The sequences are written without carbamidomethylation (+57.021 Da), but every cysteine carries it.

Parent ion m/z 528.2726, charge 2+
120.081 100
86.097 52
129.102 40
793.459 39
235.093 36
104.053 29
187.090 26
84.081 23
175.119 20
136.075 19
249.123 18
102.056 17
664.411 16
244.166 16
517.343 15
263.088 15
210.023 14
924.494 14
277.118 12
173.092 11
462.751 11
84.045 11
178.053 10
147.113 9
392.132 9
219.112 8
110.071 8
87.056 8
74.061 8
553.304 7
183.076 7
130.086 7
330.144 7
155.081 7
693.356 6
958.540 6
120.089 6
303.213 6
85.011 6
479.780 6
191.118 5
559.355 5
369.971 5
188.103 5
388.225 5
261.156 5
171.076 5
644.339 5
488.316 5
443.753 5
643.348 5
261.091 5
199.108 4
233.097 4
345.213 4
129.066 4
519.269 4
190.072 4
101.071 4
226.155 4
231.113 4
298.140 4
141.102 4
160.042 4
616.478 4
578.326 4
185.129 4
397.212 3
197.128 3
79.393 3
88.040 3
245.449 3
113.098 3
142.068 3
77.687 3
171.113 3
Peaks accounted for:
ion	m/z
y1	175.119
y2	303.213
y4	517.343
y5	664.411
y6	793.459
y7	924.494
y7^2	462.751
b2	263.088
b3	392.132
y6-H2O^2	388.225
a2	235.093
p-H2O^2	519.269
int FT-H2O	231.113
int ME-CO	233.097
int FT	249.123
int ME	261.091
int EF	277.118
immonium T	74.061
immonium E-H2O	84.045
immonium K-NH3	84.081
immonium L/I	86.097
immonium E	102.056
immonium M	104.053
immonium F	120.081
Peptide candidates: {"MMEFTIKR": "99%"}
Modified residues: none
Chemical formula: C46H78N12O12S2
Monoisotopic mass: 1054.5304 Da
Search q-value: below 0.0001
Observed mass: 1054.531 Da
Order not fixed by the main ion series: T5-I6

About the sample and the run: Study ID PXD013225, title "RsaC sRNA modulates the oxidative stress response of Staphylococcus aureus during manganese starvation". Species: Staphylococcus aureus. Sample details: material: cytoplasmic proteins; method: label-free nanoLC-MS/MS. Protein digestion was performed with trypsin.